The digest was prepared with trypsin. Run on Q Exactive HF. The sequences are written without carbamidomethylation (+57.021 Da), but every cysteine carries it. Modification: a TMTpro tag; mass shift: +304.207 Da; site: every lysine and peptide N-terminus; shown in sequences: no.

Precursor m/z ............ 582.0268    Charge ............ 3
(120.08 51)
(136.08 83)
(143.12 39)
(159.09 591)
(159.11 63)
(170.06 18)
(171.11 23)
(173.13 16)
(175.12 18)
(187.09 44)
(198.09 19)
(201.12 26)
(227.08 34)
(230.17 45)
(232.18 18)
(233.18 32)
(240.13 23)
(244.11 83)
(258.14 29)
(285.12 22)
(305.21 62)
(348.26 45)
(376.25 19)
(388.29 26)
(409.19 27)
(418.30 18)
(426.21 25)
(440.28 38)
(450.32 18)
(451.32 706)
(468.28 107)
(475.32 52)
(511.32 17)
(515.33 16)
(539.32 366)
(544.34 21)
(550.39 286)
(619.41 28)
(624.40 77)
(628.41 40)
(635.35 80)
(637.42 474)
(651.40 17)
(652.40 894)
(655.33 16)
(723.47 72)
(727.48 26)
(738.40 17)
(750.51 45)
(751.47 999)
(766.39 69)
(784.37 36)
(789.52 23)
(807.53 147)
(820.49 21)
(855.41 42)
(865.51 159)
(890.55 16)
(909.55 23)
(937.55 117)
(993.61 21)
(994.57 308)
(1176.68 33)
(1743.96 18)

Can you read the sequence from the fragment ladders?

Charge 3+ and m/z 582.0268 put the neutral mass of the precursor at 1743.059 Da.

The y series goes from the C-terminus, and its starting value is water plus a proton (19.018):
y1 451.32: +432.30 = K(+304.21)
y2 550.39: +99.07 = V
y3 637.42: +87.03 = S
y4 750.51: +113.09 = L/I
y5 807.53: +57.02 = G
y6 993.61: +186.08 = W
What is left from the last y ion to MH+: 750.46 = residues not identified by this step

The b ions, taken from the N-terminus, build up from a proton (1.007):
b1 468.28: +467.27 = Y with the terminal +304.21
b2 539.32: +71.04 = A
b3 652.40: +113.08 = L/I
b4 751.47: +99.07 = V
b5 937.55: +186.08 = W
b6 994.57: +57.02 = G

The matched sequence, YALVWGLSVK, has a theoretical mass of 1743.058 Da. The steps do not tell L from I, so the letters chosen there are not shown by the ladders.

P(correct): 99%
Annotated peaks: 451.32 (y1) | 550.39 (y2) | 637.42 (y3) | 750.51 (y4) | 807.53 (y5) | 993.61 (y6) | 468.28 (b1) | 539.32 (b2) | 652.40 (b3) | 751.47 (b4) | 937.55 (b5) | 994.57 (b6) | 619.41 (y3-H2O) | 789.52 (y5-H2O) | 1176.68 (b8-H2O) | 440.28 (a1) | 511.32 (a2) | 624.40 (a3) | 723.47 (a4) | 909.55 (a5) | 143.12 (internal-GL-CO) | 171.11 (internal-GL) | 173.13 (internal-LS-CO) | 201.12 (internal-LS) | 240.13 (internal-GLS-H2O) | 244.11 (internal-WG) | 258.14 (internal-GLS) | 136.08 (immonium Y) | 159.09 (immonium W) | 305.21 (tag ion)